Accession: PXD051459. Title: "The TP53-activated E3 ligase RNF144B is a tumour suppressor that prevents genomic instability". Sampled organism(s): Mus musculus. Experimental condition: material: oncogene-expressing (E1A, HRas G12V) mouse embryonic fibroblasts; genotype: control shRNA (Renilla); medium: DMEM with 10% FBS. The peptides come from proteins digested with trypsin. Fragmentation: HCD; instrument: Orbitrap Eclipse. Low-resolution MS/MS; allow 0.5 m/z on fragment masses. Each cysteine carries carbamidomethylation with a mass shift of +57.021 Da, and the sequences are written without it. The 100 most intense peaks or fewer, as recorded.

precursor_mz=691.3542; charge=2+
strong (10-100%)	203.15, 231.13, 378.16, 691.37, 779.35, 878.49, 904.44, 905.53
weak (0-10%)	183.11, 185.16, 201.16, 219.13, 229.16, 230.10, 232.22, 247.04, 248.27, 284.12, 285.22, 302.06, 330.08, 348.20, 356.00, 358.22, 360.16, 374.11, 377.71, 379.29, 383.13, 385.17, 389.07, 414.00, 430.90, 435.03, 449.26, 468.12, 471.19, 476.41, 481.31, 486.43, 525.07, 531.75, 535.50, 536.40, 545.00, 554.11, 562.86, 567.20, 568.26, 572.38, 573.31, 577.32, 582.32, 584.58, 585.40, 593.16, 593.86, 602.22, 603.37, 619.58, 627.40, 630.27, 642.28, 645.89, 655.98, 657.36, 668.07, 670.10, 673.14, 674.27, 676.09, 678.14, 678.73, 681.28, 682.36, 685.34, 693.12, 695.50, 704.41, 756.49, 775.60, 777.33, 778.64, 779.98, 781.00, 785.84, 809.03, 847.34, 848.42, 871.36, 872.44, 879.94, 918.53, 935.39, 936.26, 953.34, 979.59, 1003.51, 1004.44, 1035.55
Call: AMVTTVTTTGAGSGK [0.99]
Mods: none
Intensity explained: 16%
Bonds covered: 8 of 14
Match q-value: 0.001
Source protein: Volume-regulated anion channel subunit LRRC8E (Lrrc8e, Q66JT1)
Taxon: Mus musculus
Observed mass: 1380.694 Da
Order taken from the database: V3-T4, T9-A11, G12-K15
What each peak is:
* 348.20 = y4
* 577.32 = y7
* 779.35 = y9
* 878.49 = y10
* 979.59 = y11
* 655.98 = y14++
* 203.15 = b2
* 603.37 = b6
* 704.41 = b7
* 481.31 = y11-H2O++
* 185.16 = b2-H2O
* 284.12 = b3-H2O
* 385.17 = b4-H2O
* 585.40 = b6-H2O